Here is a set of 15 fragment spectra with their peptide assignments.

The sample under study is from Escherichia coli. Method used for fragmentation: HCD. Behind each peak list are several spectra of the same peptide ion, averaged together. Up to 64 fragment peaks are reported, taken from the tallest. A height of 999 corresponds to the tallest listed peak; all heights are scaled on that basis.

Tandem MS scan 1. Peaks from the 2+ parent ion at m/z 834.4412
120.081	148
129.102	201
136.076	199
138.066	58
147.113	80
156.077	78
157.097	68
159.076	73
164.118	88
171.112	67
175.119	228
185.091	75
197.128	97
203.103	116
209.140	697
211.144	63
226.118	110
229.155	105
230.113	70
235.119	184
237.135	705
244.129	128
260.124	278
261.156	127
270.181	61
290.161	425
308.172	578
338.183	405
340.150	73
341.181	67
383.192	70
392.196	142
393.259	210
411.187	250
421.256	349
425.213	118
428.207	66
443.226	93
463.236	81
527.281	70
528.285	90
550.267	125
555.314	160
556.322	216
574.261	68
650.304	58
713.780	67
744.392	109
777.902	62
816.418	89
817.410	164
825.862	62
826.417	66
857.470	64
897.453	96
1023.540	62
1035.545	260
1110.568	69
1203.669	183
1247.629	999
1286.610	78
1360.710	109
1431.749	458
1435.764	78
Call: HVAIPDGEFEITAIR (confidence 90%)
Explained intensity: 49%
Order taken from the database: H1-V2, P5-D6, G7-I14
Fragment matches: {"y1": 175.12, "y9": 1035.55, "y11": 1247.63, "y12": 1360.71, "y13": 1431.75, "b2": 237.14, "b3": 308.17, "b4": 421.26, "b3-H2O": 290.16, "a2": 209.14, "a4": 393.26, "internal VA": 171.11, "internal IP": 211.14, "internal IPDG": 383.19, "imm(F)": 120.08}

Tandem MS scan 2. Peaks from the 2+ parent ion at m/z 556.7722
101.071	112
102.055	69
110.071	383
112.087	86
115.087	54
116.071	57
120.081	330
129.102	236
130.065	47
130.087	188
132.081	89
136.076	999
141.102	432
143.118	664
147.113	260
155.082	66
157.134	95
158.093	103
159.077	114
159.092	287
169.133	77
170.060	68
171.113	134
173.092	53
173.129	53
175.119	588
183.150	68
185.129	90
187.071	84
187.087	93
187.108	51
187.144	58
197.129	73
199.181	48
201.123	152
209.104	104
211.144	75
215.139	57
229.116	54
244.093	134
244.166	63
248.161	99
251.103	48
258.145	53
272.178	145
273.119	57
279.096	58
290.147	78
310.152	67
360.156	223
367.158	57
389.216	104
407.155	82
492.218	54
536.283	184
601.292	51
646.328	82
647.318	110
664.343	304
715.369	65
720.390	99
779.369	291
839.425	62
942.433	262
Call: GIYDQFVN(deam)R (confidence 99%)
Explained intensity: 50%
Order taken from the database: G1-I2
Fragment matches: {"y1": 175.12, "y2": 290.15, "y3": 389.22, "y4": 536.28, "y5": 664.34, "y6": 779.37, "y7": 942.43, "b2": 171.11, "y1-NH3": 158.09, "y2-NH3": 273.12, "y5-NH3": 647.32, "a2": 143.12, "internal DQ": 244.09, "internal YD-CO": 251.10, "internal YD": 279.10, "internal YDQ": 407.16, "imm(Q)": 101.07, "imm(R-NH3)": 112.09, "imm(F)": 120.08, "imm(Y)": 136.08}

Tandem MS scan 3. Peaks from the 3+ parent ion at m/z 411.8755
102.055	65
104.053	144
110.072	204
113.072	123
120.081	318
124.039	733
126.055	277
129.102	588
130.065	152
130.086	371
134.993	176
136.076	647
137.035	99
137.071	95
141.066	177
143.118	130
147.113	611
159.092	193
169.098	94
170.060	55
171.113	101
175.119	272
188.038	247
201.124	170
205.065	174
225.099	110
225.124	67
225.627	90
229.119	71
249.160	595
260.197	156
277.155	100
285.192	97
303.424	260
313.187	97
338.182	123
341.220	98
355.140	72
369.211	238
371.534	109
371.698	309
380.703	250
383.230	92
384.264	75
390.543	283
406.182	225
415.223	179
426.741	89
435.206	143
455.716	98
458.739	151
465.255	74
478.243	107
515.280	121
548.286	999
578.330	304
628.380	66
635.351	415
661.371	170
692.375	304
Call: GM(ox)LSHWM(ox)VIK (confidence 98%)
Explained intensity: 32%
Order taken from the database: G1-M2, W6-V8
Fragment matches: {"y1": 147.11, "y2": 260.20, "y5": 692.38, "y6++": 415.22, "y7++": 458.74, "y8++": 515.28, "b2": 205.07, "y1-H2O": 129.10, "y1-NH3": 130.09, "y5-CH4SO": 628.38, "y5-NH3++": 338.18, "y6-CH4SO++": 383.23, "y7-CH4SO++": 426.74, "b2-CH4SO": 141.07, "b5-CH4SO": 478.24, "precursor-CH4SO+++": 390.54, "imm(M)": 104.05, "imm(H)": 110.07, "imm(W)": 159.09}

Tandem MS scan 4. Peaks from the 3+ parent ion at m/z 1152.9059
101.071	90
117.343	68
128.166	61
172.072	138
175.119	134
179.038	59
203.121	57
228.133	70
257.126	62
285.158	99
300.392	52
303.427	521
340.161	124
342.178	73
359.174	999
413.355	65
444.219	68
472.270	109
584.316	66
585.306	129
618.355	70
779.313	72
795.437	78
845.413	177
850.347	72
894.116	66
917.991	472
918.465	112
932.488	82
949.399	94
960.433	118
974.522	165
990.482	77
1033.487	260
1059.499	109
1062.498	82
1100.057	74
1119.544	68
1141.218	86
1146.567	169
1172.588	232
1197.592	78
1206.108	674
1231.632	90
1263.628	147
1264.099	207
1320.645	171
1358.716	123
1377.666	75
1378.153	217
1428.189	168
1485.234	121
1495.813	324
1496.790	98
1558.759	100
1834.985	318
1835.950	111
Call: GNLGFLTDLDPDNAQQQLADVLEGHYISEKR (confidence 90%)
Explained intensity: 27%
Order taken from the database: G1-N2, F5-L6, D8-L9, P11-D12, N13-V21, L22-G24, Y26-K30
Fragment matches: {"y1": 175.12, "y6": 795.44, "y7": 932.49, "y10": 1231.63, "y19++": 1100.06, "y21++": 1206.11, "y22++": 1263.63, "y24++": 1377.67, "y25++": 1428.19, "b2": 172.07, "b3": 285.16, "b4": 342.18, "y21-NH3++": 1197.59, "b6-H2O": 584.32, "b6-NH3": 585.31, "imm(Q)": 101.07, "y24++ iso1": 1378.15}

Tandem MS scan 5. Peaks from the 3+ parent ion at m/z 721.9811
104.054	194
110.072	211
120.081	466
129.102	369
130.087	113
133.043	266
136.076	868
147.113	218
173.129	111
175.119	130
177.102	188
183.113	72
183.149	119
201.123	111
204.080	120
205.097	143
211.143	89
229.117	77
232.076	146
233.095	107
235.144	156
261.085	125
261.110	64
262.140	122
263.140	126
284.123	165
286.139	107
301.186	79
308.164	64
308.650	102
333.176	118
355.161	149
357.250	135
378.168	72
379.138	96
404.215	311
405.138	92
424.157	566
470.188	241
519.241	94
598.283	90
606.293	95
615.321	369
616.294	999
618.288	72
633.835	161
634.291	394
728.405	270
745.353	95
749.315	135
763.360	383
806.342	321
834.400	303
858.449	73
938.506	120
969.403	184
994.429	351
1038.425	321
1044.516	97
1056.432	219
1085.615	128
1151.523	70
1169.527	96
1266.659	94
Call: HGDN(deam)PLN(deam)GYSIC(cam)AFPDAADK (confidence 90%)
Explained intensity: 50%
Order taken from the database: H1-I11
Fragment matches: {"y1": 147.11, "y2": 262.14, "y3": 333.18, "y4": 404.22, "y5": 519.24, "y6": 616.29, "y6++": 308.65, "y7": 763.36, "y8": 834.40, "y9": 994.43, "y1-H2O": 129.10, "y1-NH3": 130.09, "y6-H2O": 598.28, "y7-H2O": 745.35, "internal PDA": 284.12, "internal LN(deam)G": 286.14, "internal PDAA": 355.16, "internal C(cam)AF": 379.14, "internal PDAAD": 470.19, "imm(H)": 110.07, "imm(F)": 120.08, "imm(C(cam))": 133.04, "imm(Y)": 136.08}

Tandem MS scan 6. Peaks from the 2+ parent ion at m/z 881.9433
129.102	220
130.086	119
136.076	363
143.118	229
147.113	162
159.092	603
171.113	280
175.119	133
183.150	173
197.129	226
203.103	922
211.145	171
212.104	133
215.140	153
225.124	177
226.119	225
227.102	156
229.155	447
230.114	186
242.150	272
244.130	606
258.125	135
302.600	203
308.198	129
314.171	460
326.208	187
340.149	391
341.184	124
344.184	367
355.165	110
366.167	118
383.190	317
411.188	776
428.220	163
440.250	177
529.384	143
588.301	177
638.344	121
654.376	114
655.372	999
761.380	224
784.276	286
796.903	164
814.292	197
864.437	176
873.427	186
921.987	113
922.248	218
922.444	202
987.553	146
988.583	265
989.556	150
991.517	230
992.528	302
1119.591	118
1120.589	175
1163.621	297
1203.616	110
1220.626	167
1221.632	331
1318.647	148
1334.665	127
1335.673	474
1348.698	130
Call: GIAWN(deam)TQSEMDLLRK (confidence 99%)
Explained intensity: 25%
Order taken from the database: G1-I2, S8-D11, L12-R14
Fragment matches: {"y1": 147.11, "y4": 529.38, "y8": 991.52, "y9": 1119.59, "y10": 1220.63, "y11": 1335.67, "y12++": 761.38, "y13++": 796.90, "b2": 171.11, "b3": 242.15, "b4": 428.22, "y1-H2O": 129.10, "y1-NH3": 130.09, "y10-NH3": 1203.62, "y11-NH3": 1318.65, "a2": 143.12, "precursor-NH3++": 873.43, "imm(W)": 159.09}

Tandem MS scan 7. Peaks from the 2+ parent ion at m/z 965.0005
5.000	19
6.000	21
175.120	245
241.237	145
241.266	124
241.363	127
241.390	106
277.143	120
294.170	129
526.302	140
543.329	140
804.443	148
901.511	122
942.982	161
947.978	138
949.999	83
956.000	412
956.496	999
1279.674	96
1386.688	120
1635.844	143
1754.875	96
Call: HRNEINSTFSSLPLSAR (confidence 90%)
Explained intensity: 66%
Order taken from the database: H1-R2, N3-I5, N6-L12, P13-A16
Fragment matches: {"y1": 175.12, "y5": 543.33, "y12": 1279.67, "y15": 1635.84, "b2": 294.17, "b12": 1386.69, "y5-NH3": 526.30, "b2-NH3": 277.14, "precursor-H2O++": 956.00, "precursor-NH3++": 956.50}

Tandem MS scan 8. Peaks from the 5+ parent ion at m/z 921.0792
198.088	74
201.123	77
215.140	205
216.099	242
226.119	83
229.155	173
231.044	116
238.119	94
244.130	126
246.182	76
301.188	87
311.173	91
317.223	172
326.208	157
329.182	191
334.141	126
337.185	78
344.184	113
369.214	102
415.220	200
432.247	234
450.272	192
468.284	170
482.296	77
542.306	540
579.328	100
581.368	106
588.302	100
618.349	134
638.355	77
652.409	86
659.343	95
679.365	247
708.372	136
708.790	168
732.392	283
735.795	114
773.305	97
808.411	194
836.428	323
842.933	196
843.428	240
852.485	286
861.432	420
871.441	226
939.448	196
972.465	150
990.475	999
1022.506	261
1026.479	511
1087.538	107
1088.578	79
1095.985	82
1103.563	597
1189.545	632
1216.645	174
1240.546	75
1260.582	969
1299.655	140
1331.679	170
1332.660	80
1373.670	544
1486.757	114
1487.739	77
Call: GRVTAEDVLKPGTADILVPRNTLLHEQWC(cam)DLLEENSVDAVK (confidence 90%)
Explained intensity: 33%
Order taken from the database: G1-C29, S36-V37, V40-K41
Fragment matches: {"y2": 246.18, "y3": 317.22, "y4": 432.25, "y6": 618.35, "y7": 732.39, "y8": 861.43, "y9": 990.48, "y10": 1103.56, "y11": 1216.65, "y12": 1331.68, "y2-NH3": 229.16, "y4-NH3": 415.22, "y8-H2O": 843.43, "y9-H2O": 972.47, "internal NTL-H2O": 311.17, "internal NTL": 329.18, "y12 iso1": 1332.66}

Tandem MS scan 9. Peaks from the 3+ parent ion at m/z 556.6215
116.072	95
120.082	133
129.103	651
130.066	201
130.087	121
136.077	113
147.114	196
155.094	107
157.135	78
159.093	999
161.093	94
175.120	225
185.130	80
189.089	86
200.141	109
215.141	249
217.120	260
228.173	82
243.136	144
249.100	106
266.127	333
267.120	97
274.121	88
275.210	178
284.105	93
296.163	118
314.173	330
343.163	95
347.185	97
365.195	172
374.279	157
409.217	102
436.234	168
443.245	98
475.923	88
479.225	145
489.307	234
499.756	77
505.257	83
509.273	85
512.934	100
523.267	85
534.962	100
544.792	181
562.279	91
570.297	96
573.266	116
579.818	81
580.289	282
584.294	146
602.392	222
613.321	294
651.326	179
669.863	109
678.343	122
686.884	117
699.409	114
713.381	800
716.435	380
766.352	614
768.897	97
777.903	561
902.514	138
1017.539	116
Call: HQVASGADWNIDVKK (confidence 99%)
Explained intensity: 52%
Order taken from the database: H1-Q2
Fragment matches: {"y1": 147.11, "y2": 275.21, "y3": 374.28, "y4": 489.31, "y5": 602.39, "y6": 716.44, "y7": 902.51, "y8": 1017.54, "y8++": 509.27, "y9++": 544.79, "b2": 266.13, "b3": 365.20, "b4": 436.23, "b5": 523.27, "b6": 580.29, "b7": 651.33, "b8": 766.35, "y1-H2O": 129.10, "y1-NH3": 130.09, "y6-NH3": 699.41, "y7-NH3++": 443.25, "b2-NH3": 249.10, "b3-H2O": 347.19, "b5-H2O": 505.26, "b6-H2O": 562.28, "internal VK": 228.17, "internal NID": 343.16, "imm(W)": 159.09}

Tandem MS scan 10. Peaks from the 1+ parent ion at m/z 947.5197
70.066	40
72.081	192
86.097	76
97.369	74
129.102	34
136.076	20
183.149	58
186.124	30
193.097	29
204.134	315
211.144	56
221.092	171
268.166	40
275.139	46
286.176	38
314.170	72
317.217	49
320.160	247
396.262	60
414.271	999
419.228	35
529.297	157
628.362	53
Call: GYVVDPLGK (confidence 99%)
Explained intensity: 95%
Order taken from the database: G1-Y2, G8-K9
Fragment matches: {"y2": 204.13, "y3": 317.22, "y4": 414.27, "y5": 529.30, "y6": 628.36, "b2": 221.09, "b3": 320.16, "b4": 419.23, "y1-H2O": 129.10, "y2-H2O": 186.12, "y4-H2O": 396.26, "a2": 193.10, "internal PL-CO": 183.15, "internal PL": 211.14, "internal PLG": 268.17, "internal VVD": 314.17, "imm(P)": 70.07, "imm(V)": 72.08, "imm(L/I)": 86.10, "imm(Y)": 136.08}

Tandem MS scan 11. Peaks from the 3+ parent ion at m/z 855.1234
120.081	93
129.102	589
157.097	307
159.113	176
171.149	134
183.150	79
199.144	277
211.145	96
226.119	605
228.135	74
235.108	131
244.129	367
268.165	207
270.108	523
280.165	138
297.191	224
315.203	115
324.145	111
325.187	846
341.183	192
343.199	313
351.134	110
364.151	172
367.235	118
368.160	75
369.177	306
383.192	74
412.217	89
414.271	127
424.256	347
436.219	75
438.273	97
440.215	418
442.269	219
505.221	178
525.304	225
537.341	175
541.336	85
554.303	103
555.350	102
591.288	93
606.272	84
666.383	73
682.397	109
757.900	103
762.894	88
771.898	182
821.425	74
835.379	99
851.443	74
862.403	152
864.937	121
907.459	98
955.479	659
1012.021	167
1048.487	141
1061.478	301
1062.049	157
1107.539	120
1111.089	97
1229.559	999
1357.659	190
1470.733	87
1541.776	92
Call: GVSVVVLPGDVALKPAPEGATTHWY (confidence 99%)
Explained intensity: 73%
Order taken from the database: G1-V2, P8-V11, P15-A16, P17-E18, G19-T21, W24-Y25
Fragment matches: {"y2": 368.16, "y3": 505.22, "y4": 606.27, "y7": 835.38, "y9": 1061.48, "y11": 1229.56, "y12": 1357.66, "y13": 1470.73, "y14": 1541.78, "y18++": 955.48, "y19++": 1012.02, "y21++": 1111.09, "b2": 157.10, "b3": 244.13, "b4": 343.20, "b5": 442.27, "b6": 541.34, "b3-H2O": 226.12, "b4-H2O": 325.19, "b5-H2O": 424.26, "a2": 129.10, "a4": 315.20, "a5": 414.27, "internal VV-CO": 171.15, "internal LP-CO": 183.15, "internal VV": 199.14, "internal LP": 211.15, "internal LPG": 268.17, "internal PGD": 270.11, "internal KPA": 297.19, "internal HW": 324.15, "internal VLPG": 367.24, "internal PGDV": 369.18, "internal LPGD": 383.19, "internal PGDVA": 440.22}

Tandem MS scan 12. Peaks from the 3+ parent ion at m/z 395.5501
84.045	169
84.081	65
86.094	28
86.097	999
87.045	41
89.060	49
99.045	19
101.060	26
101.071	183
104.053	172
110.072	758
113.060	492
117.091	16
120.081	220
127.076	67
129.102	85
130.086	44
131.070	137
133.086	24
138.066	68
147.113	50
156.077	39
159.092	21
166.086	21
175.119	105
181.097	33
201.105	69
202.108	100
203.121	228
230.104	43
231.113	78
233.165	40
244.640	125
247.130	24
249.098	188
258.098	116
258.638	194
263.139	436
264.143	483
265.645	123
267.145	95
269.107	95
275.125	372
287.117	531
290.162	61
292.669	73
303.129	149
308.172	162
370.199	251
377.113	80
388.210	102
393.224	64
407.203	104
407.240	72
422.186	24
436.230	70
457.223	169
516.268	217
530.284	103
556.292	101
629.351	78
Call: HHLQLVGIHM (confidence 99%)
Explained intensity: 52%
Order taken from the database: H9-M10
Fragment matches: {"y2": 287.12, "y4": 457.22, "y5": 556.29, "b2": 275.13, "b2++": 138.07, "b3": 388.21, "b4": 516.27, "b4++": 258.64, "b5": 629.35, "b7++": 393.22, "y2-H2O": 269.11, "b3-H2O": 370.20, "a2": 247.13, "internal GIH": 308.17, "internal VGIH": 407.24, "imm(Q-NH3)": 84.05, "imm(L/I)": 86.10, "imm(Q)": 101.07, "imm(M)": 104.05, "imm(H)": 110.07}

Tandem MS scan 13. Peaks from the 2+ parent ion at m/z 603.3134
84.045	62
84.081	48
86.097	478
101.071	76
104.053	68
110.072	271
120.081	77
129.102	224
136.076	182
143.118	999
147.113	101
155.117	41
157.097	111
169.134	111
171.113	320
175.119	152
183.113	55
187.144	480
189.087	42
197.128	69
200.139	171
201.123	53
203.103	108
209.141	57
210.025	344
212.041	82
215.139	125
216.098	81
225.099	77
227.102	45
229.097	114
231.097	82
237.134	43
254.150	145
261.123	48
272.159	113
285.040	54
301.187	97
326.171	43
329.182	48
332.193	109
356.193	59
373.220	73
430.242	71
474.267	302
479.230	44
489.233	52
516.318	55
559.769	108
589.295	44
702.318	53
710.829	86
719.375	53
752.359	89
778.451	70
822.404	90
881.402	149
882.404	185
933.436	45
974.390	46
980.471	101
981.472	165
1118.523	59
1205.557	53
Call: GVVQETLNMSK (confidence 90%)
Explained intensity: 17%
Order taken from the database: G1-V2, V3-Q4, E5-L7, N8-S10
Fragment matches: {"y1": 147.11, "y4": 479.23, "y7": 822.40, "b2": 157.10, "y8-NH3": 933.44, "a2": 129.10, "imm(E-H2O)": 84.05, "imm(K-NH3)": 84.08, "imm(L/I)": 86.10, "imm(Q)": 101.07, "imm(M)": 104.05}

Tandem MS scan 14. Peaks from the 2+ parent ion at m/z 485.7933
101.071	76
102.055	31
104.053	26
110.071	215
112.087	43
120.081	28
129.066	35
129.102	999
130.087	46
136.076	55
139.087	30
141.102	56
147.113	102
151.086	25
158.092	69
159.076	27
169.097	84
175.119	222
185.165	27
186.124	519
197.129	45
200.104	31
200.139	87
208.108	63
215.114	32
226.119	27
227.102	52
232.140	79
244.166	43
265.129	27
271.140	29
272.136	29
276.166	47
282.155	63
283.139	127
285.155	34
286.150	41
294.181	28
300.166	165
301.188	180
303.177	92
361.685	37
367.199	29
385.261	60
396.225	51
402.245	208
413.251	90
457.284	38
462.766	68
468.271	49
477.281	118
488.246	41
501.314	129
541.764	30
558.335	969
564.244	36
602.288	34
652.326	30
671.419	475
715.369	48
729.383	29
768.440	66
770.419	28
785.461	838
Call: GKNLGVVAGR (confidence 99%)
Explained intensity: 63%
Order taken from the database: none
Fragment matches: {"y1": 175.12, "y2": 232.14, "y3": 303.18, "y4": 402.25, "y5": 501.31, "y6": 558.34, "y7": 671.42, "y8": 785.46, "y9++": 457.28, "b2": 186.12, "b3": 300.17, "b4": 413.25, "y1-NH3": 158.09, "y2-NH3": 215.11, "y3-NH3": 286.15, "y8-NH3": 768.44, "b2-NH3": 169.10, "b3-H2O": 282.16, "b3-NH3": 283.14, "b4-NH3": 396.23, "b6-H2O++": 276.17, "a4": 385.26, "precursor-NH3++": 477.28, "internal AG-CO": 101.07, "internal AG": 129.07, "internal NLG": 285.16, "imm(R-NH3)": 112.09}

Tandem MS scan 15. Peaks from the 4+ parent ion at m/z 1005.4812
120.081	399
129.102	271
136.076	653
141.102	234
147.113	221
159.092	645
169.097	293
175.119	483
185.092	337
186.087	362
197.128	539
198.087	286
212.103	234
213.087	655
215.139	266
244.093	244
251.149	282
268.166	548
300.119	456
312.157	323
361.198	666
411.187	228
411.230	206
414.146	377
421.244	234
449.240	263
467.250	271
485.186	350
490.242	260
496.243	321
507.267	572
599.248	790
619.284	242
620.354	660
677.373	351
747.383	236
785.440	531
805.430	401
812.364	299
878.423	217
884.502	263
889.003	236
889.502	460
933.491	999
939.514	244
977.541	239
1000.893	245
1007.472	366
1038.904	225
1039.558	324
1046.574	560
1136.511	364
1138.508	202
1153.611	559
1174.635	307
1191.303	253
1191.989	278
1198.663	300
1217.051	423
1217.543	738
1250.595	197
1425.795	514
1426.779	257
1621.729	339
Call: HLQQLGQQIQSPDLPAWEDNVGEWIEEMKEEWR (confidence 99%)
Explained intensity: 44%
Order taken from the database: H1-L2, S11-L14, P15-V21, G22-I25
Fragment matches: {"y1": 175.12, "y2": 361.20, "y3": 490.24, "y4": 619.28, "y5": 747.38, "y6": 878.42, "y7": 1007.47, "y8": 1136.51, "y12": 1621.73, "y19++": 1217.05, "b2": 251.15, "b4": 507.27, "b5": 620.35, "b6": 677.37, "b7": 805.43, "b8": 933.49, "b8++": 467.25, "b9": 1046.57, "b10": 1174.64, "internal SPD": 300.12, "internal PAWED": 599.25, "imm(W)": 159.09, "y19++ iso1": 1217.54}